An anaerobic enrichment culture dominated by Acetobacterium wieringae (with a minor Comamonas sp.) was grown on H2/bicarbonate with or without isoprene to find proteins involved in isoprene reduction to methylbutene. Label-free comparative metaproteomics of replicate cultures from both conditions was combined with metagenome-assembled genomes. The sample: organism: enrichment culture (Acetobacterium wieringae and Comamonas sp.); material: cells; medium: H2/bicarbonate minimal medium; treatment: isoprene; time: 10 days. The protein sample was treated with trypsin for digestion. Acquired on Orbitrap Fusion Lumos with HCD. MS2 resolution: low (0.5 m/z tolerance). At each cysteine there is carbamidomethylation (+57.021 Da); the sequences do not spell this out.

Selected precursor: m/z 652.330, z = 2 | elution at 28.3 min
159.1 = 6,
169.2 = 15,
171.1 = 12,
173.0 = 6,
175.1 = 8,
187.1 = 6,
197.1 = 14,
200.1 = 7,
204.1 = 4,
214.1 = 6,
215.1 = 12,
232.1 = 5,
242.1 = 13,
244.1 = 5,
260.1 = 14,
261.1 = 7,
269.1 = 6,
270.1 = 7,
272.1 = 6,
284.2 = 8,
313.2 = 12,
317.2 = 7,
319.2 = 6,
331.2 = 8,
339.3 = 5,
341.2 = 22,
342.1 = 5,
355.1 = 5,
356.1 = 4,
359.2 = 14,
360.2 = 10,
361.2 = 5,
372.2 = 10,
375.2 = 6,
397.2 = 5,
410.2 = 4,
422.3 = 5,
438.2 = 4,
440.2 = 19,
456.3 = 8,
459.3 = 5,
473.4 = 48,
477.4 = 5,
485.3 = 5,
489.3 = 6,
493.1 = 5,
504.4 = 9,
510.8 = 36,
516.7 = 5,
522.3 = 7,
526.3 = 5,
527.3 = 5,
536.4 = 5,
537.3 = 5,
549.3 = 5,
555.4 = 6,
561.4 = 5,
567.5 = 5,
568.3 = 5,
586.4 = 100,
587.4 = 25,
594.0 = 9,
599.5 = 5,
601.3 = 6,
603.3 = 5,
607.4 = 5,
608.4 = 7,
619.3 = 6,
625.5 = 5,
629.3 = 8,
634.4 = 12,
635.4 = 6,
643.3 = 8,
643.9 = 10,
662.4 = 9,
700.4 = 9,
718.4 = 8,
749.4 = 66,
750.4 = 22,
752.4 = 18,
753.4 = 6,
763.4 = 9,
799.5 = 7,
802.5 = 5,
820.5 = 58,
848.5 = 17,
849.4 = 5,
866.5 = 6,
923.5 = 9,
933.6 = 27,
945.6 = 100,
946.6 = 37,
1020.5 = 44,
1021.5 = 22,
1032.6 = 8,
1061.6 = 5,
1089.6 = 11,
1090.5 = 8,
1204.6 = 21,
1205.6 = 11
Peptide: VN[Deamidated]GSPVYPGDAVK - 0.98
Chemical formula: C58H90N14O20; Calculated mass: 1302.6456 Da; Bonds covered: 9 of 12; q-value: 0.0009; Order taken from the database: G9-D10, A11-K13
Peak annotations: 187.1: a2 | 197.1: b2-H2O | 215.1: b2 | 244.1: a3 | 272.1: b3 | 317.2: y3 | 331.2: a4 | 341.2: b4-H2O | 359.2: b4 | 375.2: y7^2 | 438.2: b5-H2O | 456.3: b5 | 473.4: y9^2 | 489.3: y5 | 555.4: b6 | 568.3: y6-H2O | 586.4: y6 | 587.4: y6 M+1 | 643.3: precursor-H2O^2 | 700.4: b7-H2O | 718.4: b7 | 749.4: y7 | 750.4: y7 M+1 | 848.5: y8 | 849.4: y8 M+1 | 945.6: y9 | 946.6: y9 M+1 | 1032.6: y10 | 1089.6: y11 | 1090.5: y11 M+1 | 1204.6: y12 | 1205.6: y12 M+1